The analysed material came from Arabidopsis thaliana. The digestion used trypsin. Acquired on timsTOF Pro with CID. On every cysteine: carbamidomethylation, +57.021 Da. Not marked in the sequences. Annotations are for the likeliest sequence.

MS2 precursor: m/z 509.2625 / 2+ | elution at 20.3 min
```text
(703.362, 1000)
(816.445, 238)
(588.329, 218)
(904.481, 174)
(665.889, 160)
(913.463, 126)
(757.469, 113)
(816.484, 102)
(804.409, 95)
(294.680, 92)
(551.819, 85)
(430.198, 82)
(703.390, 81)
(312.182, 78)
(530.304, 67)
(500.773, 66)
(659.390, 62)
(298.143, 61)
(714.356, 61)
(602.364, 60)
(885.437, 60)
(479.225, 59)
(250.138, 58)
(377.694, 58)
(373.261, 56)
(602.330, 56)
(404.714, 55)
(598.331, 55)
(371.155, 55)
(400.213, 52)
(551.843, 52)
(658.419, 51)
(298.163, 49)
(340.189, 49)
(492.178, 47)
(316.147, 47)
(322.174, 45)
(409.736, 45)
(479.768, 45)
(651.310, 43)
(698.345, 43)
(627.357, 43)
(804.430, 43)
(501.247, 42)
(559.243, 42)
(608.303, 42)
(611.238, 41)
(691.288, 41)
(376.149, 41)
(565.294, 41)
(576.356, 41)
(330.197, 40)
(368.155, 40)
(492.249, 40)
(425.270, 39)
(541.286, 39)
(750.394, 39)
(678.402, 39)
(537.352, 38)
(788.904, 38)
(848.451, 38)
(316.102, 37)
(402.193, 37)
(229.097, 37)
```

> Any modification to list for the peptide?
No, nothing to report.

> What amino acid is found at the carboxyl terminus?
R = arginine.

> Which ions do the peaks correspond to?
b3-NH3 = 298.143 | y2 = 312.182 | y6-NH3²⁺ = 400.213 | y3 = 425.270 | b4 = 430.198 | y4 = 588.329 | y5 = 703.362 | y6 = 816.445

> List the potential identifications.
1. NSIDYLHR 99%

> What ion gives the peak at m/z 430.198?
The annotation at m/z 430.198 is b4, which stands for the first 4 residues (NSID), charge 1+.